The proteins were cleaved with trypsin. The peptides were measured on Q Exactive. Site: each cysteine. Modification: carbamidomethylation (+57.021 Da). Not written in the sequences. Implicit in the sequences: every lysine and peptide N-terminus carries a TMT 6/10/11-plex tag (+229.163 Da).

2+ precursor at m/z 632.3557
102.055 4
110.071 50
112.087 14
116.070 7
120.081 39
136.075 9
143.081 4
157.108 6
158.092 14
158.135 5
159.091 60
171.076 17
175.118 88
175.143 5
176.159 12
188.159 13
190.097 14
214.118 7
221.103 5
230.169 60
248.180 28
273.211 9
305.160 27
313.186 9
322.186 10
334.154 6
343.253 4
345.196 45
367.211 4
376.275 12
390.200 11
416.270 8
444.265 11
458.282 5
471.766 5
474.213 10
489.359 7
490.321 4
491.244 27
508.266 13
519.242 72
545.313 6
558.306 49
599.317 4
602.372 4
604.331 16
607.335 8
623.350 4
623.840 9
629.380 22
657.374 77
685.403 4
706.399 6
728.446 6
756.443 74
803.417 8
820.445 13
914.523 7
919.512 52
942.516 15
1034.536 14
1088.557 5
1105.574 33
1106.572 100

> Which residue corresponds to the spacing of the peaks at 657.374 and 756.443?
A gap of 99.069 fits valine (V), residue mass 99.068.

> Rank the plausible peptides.
DVNVVWFR (99%)

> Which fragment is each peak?
imm R-NH3 at 112.087, imm F at 120.081, y1-H2O at 157.108, y1-NH3 at 158.092, imm W at 159.091, y1 at 175.118, internal VN at 214.118, tag ion at 230.169, y2-NH3 at 305.160, internal VNV at 313.186, y2 at 322.186, internal WF at 334.154, b1 at 345.196, a2 at 416.270, b2 at 444.265, y3 at 508.266, b3 at 558.306, y4 at 607.335, parent-H2O++ at 623.350, parent-NH3++ at 623.840, a4 at 629.380, b4 at 657.374, y5 at 706.399, a5 at 728.446, b5 at 756.443, y6-NH3 at 803.417, y6 at 820.445, a6 at 914.523, y7 at 919.512, b6 at 942.516

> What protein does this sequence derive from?
PH domain-containing protein (NEMVEDRAFT_v1g247546, A7SUU5), residues 49 to 56.